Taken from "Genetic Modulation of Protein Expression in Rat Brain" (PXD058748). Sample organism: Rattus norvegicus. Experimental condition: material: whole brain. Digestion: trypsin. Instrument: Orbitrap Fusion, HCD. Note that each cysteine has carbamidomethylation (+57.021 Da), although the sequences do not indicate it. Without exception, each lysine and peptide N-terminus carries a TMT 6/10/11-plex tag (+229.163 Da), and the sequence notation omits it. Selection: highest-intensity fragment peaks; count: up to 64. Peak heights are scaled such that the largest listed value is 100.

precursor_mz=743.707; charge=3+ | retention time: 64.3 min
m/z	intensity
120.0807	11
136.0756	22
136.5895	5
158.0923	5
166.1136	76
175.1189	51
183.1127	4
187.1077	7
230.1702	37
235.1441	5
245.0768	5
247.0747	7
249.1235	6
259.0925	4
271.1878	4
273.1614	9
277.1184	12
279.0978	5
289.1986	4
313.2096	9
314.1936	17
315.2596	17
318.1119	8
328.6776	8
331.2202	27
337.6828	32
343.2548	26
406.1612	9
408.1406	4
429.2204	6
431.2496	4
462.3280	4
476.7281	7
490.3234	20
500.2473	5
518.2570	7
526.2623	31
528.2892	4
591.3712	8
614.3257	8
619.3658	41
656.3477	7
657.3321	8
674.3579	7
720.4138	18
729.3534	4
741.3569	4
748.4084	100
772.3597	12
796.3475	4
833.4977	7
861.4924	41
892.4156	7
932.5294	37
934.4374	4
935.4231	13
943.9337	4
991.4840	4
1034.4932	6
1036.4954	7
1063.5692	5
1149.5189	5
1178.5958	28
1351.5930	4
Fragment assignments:
120.08 → imm F
136.08 → imm Y
158.09 → y1-NH3
166.11 → y2++
175.12 → y1
230.17 → whole tag
245.08 → internal-DE
247.07 → internal-MD
249.12 → internal-FE-CO
259.09 → internal-EE
273.16 → y4++
277.12 → internal-FE
279.10 → internal-YD
313.21 → y2-H2O
314.19 → y2-NH3
315.26 → a1
318.11 → internal-AMD
328.68 → y5-H2O++
331.22 → y2
337.68 → y5++
343.25 → b1
406.16 → internal-FEE
408.14 → internal-YDE
429.22 → y3-NH3
462.33 → a2
476.73 → y7++
490.32 → b2
500.25 → internal-EVDR
526.26 → y8++
528.29 → y4-NH3
591.37 → a3
619.37 → b3
656.35 → y5-H2O
657.33 → y5-NH3
674.36 → y5
720.41 → a4
741.36 → y12++
748.41 → b4
772.36 → y6-NH3
833.50 → a5
861.49 → b5
932.53 → b6
934.44 → y7-H2O
935.42 → y7-NH3
943.93 → y15++
1034.49 → y8-NH3
1063.57 → b7
1149.52 → y9-NH3
1178.60 → b8
1351.59 → y11-NH3
First choice: LFEELAMDVYDEVDRR
Chance of being right: 99%
Molecular formula: C95[13C]4H154N23[15N]O32S; Cleavages seen: 13 of 15; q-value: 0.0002; Residues the ladder does not order: Y10-D11, V13-D14